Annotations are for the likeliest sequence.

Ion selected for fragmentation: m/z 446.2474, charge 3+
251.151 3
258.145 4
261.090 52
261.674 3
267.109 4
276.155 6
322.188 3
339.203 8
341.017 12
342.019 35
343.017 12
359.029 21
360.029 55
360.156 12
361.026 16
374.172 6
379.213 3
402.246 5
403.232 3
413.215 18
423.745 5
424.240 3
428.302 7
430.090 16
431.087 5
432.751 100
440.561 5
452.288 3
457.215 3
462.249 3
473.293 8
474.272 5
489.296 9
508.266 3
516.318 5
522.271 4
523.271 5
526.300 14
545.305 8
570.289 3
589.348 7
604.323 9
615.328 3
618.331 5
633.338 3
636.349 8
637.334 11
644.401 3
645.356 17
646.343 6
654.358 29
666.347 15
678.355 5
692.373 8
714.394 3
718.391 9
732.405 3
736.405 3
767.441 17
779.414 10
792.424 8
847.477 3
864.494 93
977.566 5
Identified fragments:
y2: 276.16
y3: 413.22
y4: 526.30
y5: 654.36
y6: 767.44
y7: 864.49
y7++: 432.75
y8: 977.57
y8++: 489.30
b3: 360.16
b5: 570.29
y2-H2O: 258.15
y5-H2O: 636.35
y5-NH3: 637.33
y7-NH3: 847.48
y7-H2O++: 423.75
y7-NH3++: 424.24
y9-NH3++: 545.31
int. LH: 251.15
int. ME: 261.09
int. HE: 267.11
int. PIQ: 339.20
int. MEI: 374.17
int. IPIQ: 452.29
int. PIQLH: 589.35
int. PIQLHE: 718.39
Candidate sequences:
- VMEIPIQLHEK, high, 99%
Modified residues: none
Molecular formula: C60H101N15O17S
Backbone bonds with an ion: 7 of 10
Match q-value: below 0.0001
Organism: Myxococcus xanthus
Residues the ladder does not order: V1-E3, E10-K11

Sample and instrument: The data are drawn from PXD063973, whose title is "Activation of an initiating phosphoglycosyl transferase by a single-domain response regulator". The biological source of the sample is Myxococcus xanthus DK 1622. Proteolytic enzyme: trypsin. Fragmentation: HCD; instrument: Orbitrap Exploris 480.